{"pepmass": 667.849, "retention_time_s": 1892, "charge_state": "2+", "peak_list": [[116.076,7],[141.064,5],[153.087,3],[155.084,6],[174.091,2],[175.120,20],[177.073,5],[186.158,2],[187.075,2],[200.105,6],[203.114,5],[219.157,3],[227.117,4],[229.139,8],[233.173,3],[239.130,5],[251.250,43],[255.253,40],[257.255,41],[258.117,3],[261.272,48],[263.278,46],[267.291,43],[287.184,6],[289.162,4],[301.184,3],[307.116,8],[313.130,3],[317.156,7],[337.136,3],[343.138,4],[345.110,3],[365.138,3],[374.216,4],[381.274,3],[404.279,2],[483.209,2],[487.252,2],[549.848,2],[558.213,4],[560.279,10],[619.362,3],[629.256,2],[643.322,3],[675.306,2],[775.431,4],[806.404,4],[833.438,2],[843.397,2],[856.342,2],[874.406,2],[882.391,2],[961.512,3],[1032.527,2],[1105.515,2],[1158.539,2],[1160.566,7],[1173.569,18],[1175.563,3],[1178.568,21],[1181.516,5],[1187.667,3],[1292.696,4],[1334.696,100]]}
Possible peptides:
1. [+304.2071]-VAQGDGEAQR, probability 0.50
2. other, probability 0.50
Fragment matches: 175.120 = y1, 374.216 = y3, 560.279 = y5, 675.306 = y6, 404.279 = b1, 775.431 = b5, 1032.527 = b8, 1160.566 = b9, 1334.696 = prec

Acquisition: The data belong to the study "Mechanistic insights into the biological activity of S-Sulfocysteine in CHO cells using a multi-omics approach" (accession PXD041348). The material is from Cricetulus griseus. Conditions of this sample: run type: fraction series; strain: CHO-K1 GS; material: cells; extract: tryptic peptides, high pH reversed-phase fraction; fraction: fraction 1. The digest was prepared with trypsin. The experiment used timsTOF Pro as its mass spectrometer.